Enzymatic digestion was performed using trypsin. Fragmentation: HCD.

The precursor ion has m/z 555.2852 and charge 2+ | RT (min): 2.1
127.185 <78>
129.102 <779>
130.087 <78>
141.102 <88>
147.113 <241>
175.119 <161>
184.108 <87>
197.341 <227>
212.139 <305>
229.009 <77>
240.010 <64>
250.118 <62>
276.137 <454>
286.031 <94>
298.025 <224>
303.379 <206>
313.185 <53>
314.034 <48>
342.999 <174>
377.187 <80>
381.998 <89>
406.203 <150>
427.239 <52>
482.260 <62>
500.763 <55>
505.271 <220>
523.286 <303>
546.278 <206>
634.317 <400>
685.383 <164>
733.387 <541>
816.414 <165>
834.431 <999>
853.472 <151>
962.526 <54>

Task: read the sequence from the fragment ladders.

The neutral mass of the precursor (m/z 555.2852, 2+) is 1108.556 Da.

y ladder (C-terminus first), start = water + proton (19.018):
y1 175.119: +156.101 = R
y(n) 406.203: +231.084 = a gap that could be A + C(+57.02)
y(n) 505.271: +99.068 = V
y(n) 634.317: +129.046 = E
y(n) 733.387: +99.070 = V
y(n) 834.431: +101.044 = T
y(n) 962.526: +128.095 = K
From the final y ion to the full peptide (MH+): 147.04 = M(+15.99)

From the N-terminus, the b series, with one proton (1.007) as its origin:
b2 276.137: +275.130 = a gap that could be F + Q, or K + M(+15.99)
b3 377.187: +101.050 = T

From these steps alone: M[Oxidation]KTVEV(231.084 Da)R.

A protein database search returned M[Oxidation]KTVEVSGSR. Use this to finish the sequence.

231.084 Da is SGS, whose residues add up to 231.086.
Whole peptide: calculated 1108.555 Da, measured 1108.556.

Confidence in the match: confident
Peak annotations: {"834.431": "y8", "733.387": "y7", "276.137": "b2", "634.317": "y6", "212.139": "b2-CH4SO", "523.286": "parent-CH4SO 2+", "505.271": "y5", "546.278": "parent-H2O 2+", "816.414": "y8-H2O", "175.119": "y1", "406.203": "y4", "377.187": "b3", "962.526": "y9", "313.185": "b3-CH4SO"}